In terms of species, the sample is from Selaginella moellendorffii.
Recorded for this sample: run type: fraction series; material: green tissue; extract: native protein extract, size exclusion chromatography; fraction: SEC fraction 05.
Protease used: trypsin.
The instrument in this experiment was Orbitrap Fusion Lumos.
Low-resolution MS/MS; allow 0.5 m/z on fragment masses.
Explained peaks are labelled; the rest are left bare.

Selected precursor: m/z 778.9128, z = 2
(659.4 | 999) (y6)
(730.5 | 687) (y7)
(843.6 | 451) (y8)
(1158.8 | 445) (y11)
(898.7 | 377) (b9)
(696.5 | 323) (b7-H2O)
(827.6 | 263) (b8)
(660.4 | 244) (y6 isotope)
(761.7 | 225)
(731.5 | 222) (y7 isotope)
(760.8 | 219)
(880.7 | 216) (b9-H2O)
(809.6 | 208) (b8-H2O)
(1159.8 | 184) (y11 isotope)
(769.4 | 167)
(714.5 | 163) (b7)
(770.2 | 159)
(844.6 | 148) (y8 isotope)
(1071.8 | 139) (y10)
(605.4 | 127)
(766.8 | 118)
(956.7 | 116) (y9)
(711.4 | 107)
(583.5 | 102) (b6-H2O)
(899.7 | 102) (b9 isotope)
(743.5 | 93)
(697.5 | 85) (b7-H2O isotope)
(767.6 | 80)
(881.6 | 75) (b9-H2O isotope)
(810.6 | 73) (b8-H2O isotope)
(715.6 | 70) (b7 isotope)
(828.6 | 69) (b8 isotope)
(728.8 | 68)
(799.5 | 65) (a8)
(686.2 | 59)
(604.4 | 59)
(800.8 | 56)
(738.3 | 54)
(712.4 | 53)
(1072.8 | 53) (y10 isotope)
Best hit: ELGVSDILAPSNVDK (prob. 90%)
Molecular formula: C67H113N17O25
Bonds covered: 6 of 14
Protein: 6-phosphogluconate dehydrogenase, decarboxylating (SELMODRAFT_168478, D8R545)
Protein positions: 314-328
Protein's organism: Selaginella moellendorffii
Measured neutral mass: 1555.811 Da
Stretches of unproven order: E1-V4, P10-K15